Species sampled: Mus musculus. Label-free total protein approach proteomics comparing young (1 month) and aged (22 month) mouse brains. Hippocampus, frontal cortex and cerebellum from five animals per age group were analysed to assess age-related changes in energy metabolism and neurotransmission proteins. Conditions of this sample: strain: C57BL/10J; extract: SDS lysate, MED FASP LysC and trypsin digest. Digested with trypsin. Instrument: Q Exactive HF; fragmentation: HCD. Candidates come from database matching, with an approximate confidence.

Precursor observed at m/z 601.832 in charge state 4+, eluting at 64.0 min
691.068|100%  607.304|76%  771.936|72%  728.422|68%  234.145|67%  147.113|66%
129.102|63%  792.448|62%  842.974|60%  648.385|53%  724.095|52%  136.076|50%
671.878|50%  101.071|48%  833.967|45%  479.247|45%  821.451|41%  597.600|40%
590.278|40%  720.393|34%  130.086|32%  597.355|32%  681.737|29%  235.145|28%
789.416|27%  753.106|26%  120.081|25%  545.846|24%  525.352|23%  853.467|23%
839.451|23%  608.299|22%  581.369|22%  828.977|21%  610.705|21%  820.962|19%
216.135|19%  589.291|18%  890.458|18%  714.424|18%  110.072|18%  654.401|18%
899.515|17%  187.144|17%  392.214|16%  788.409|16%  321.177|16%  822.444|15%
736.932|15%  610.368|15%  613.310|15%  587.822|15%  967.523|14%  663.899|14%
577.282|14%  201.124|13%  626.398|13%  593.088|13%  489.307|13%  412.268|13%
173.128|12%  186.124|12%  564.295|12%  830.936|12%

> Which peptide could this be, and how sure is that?
1. ARALLTTGSLRVSEQTLQSASSK 0.90

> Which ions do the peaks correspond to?
Imm-Q at 101.071 | y1-H2O at 129.102 | y1-NH3 at 130.086 | y1 at 147.113 | int(SL-CO) at 173.128 | int(SL) at 201.124 | y2-H2O at 216.135 | y2 at 234.145 | y3 at 321.177 | y4 at 392.214 | b4 at 412.268 | y5 at 479.247 | b5 at 525.352 | y6-H2O at 589.291 | y6-NH3 at 590.278 | y6 at 607.304 | b6 at 626.398 | b13^2 at 663.899 | y7 at 720.393 | b14^2 at 728.422 | b15^2 at 792.448 | y16-NH3^2 at 830.936 | b16-H2O^2 at 833.967 | y16^2 at 839.451 | b16^2 at 842.974 | b17^2 at 899.515

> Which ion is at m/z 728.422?
m/z 728.422 corresponds to b14^2, i.e. the first 14 residues (ARALLTTGSLRVSE), charge 2+.

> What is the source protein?
Synaptojanin-1 (Synj1, Q8CHC4), residues 493 to 515.

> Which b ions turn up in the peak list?
b4, b5, b6, b13, b14, b15, b16 and b17.